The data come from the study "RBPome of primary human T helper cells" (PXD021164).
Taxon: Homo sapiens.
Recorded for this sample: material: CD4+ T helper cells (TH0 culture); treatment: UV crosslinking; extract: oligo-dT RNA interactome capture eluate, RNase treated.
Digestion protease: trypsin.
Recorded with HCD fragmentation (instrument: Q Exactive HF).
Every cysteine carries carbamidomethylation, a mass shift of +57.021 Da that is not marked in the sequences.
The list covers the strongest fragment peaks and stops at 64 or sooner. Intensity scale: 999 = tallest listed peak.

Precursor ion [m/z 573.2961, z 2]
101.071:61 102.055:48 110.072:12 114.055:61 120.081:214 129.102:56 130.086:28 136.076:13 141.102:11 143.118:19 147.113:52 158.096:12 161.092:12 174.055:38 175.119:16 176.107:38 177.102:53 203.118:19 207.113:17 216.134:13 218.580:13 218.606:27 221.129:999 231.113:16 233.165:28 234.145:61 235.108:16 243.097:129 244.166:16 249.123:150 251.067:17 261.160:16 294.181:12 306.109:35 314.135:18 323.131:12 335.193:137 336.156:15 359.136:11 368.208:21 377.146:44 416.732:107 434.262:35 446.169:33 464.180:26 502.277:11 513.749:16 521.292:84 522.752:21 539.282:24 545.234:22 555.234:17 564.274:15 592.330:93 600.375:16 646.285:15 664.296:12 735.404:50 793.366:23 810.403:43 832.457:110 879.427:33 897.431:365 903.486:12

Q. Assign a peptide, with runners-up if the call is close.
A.
1. (+42.01)-AEAPPVSGTFK - firm

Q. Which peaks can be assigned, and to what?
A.
102.055	imm. E
114.055	b1
120.081	imm. F
129.102	y1-H2O
130.086	y1-NH3
147.113	y1
243.097	b2
294.181	y2
314.135	b3
368.208	y7(2+)
416.732	y8(2+)
539.282	y5
735.404	y7
832.457	y8
903.486	y9

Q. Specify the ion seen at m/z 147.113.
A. m/z 147.113 is assigned as y1, that is, the last residue (K), charge 1+.

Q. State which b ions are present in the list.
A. b1, b2 and b3.